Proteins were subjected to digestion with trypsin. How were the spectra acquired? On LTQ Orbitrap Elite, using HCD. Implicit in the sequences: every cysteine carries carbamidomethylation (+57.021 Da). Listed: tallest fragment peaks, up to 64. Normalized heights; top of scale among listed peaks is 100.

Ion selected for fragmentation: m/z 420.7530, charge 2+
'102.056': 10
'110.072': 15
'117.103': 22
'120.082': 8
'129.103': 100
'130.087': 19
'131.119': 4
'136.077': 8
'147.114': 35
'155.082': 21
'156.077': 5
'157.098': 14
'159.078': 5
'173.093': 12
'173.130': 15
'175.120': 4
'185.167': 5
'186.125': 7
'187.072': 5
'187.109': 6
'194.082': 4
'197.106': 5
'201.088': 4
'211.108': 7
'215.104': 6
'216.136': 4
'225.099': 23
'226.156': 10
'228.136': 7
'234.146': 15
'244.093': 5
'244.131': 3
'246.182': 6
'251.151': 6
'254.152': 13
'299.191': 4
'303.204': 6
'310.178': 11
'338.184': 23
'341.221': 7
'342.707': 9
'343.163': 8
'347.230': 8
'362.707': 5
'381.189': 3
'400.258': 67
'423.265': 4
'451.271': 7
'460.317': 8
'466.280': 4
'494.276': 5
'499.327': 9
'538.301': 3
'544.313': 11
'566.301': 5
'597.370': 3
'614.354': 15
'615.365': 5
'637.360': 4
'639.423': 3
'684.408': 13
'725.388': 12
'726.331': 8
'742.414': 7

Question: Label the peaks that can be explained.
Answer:
147.114	y1+
234.146	y2+
347.230	y3+
460.317	y4+
597.370	y5+
299.191	y5++
684.408	y6+
342.707	y6++
157.098	b2+
244.131	b3+
381.189	b4+
494.276	b5+
130.087	y1-NH3+
129.103	a2+
216.136	a3+
466.280	a5+
338.184	internal-SHL
451.271	internal-SHLL
110.072	immonium H

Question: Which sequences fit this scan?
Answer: GVSHLLSK (almost certain)

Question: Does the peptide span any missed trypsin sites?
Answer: No, none.

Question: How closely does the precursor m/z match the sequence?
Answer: Computed m/z 420.7505, giving +5.9 ppm error.

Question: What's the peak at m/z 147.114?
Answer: The annotation at m/z 147.114 is y1+, which stands for the last residue (K), charge 1+.